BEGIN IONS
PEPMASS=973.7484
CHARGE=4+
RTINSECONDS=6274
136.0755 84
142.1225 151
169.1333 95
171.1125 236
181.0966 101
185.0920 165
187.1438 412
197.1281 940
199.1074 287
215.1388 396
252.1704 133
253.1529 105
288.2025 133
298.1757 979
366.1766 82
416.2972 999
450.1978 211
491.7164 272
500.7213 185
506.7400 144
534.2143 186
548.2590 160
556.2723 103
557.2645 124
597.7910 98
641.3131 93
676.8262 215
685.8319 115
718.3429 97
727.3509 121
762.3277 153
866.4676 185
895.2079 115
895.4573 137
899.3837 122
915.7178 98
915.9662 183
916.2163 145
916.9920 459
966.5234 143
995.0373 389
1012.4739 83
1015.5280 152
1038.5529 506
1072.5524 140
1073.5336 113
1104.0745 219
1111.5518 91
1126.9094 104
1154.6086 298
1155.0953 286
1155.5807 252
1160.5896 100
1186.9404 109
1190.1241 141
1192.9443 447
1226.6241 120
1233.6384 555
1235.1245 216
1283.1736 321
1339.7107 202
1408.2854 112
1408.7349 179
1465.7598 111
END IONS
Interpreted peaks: 416.2972 (y3), 866.4676 (y15²⁺), 916.9920 (y16²⁺), 966.5234 (y17²⁺), 995.0373 (y18²⁺), 1038.5529 (y19²⁺), 1104.0745 (y20²⁺), 1154.6086 (y21²⁺), 1190.1241 (y22²⁺), 1233.6384 (y23²⁺), 1283.1736 (y24²⁺), 1339.7107 (y25²⁺), 1465.7598 (y27²⁺), 1072.5524 (y30³⁺), 1126.9094 (y31³⁺), 1160.5896 (y32³⁺), 1192.9443 (y33³⁺), 1226.6241 (y34³⁺), 215.1388 (b2), 197.1281 (b2-H2O), 298.1757 (b3-H2O), 1408.7349 (b13-H2O), 187.1438 (a2), 171.1125 (internal TP-CO), 181.0966 (internal TP-H2O), 199.1074 (internal TP), 366.1766 (internal LN[Deamidated]H), 136.0755 (imm(Y))
Suggested sequence: LTTPTYGDLN[Deamidated]HLVSATMSGVTTCLRFPGQLNADLRK
Estimated confidence: 0.85
Modifications: deamidation on N10
Elemental formula: C169H275N47O54S2
Mass error: -0.4 ppm
Matched intensity: 63%
Cleavages seen: 18 of 35
Measured neutral mass: 3890.964 Da
Order not shown by the fragments: L1-T2, G7-L9, N10-H11, T22-D33, L34-K36

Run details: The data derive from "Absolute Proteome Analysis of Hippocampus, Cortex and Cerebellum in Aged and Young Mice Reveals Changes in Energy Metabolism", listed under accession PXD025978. The sample was taken from Mus musculus. Sample details: strain: C57BL/10J; extract: SDS lysate, MED FASP LysC and trypsin digest. Protease used: trypsin. Note that the data were acquired on Q Exactive HF with HCD fragmentation.